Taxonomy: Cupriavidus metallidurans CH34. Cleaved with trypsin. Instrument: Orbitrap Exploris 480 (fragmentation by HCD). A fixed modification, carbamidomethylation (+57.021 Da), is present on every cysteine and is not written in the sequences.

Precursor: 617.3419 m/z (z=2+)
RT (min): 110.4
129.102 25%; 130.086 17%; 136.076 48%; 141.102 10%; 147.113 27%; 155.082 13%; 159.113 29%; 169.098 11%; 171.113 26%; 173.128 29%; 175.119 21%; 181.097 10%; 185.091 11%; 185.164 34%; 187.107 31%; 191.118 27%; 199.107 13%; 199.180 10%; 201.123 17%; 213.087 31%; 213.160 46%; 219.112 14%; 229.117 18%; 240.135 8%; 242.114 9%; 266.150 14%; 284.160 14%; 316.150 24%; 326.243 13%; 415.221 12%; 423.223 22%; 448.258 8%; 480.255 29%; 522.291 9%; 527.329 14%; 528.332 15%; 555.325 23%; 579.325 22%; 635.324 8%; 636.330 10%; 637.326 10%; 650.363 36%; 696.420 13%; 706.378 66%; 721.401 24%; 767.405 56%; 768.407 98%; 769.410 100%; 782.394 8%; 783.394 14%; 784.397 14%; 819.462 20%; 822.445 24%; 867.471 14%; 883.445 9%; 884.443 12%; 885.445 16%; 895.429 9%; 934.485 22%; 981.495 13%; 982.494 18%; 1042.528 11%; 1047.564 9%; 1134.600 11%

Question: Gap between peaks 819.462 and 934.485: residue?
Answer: The distance between the peaks is 115.023, which fits the residue mass of aspartate (D), 115.027.

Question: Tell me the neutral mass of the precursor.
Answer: Computed: 1232.669 Da. Method: (m/z − 1.00728) × 2.

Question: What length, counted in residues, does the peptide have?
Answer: Residue count: 11.

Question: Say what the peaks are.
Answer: 147.113 = y1+, 423.223 = y3+, 522.291 = y4+, 706.378 = y6+, 819.462 = y7+, 934.485 = y8+, 1047.564 = y9+, 1134.600 = y10+, 187.107 = b2+, 415.221 = b4+, 129.102 = y1-H2O+, 130.086 = y1-NH3+, 169.098 = b2-H2O+, 159.113 = a2+, 266.150 = internal-PSV-H2O, 284.160 = internal-PSV, 316.150 = internal-SID

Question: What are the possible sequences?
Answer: VSIDLPSVFEK, very strong

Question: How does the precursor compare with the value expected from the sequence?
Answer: The theoretical value, m/z 617.3399, yields a relative error of +3.2 ppm.

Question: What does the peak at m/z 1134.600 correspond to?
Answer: The signal at m/z 1134.600 is annotated y10+: the last 10 residues (SIDLPSVFEK), charge 1+.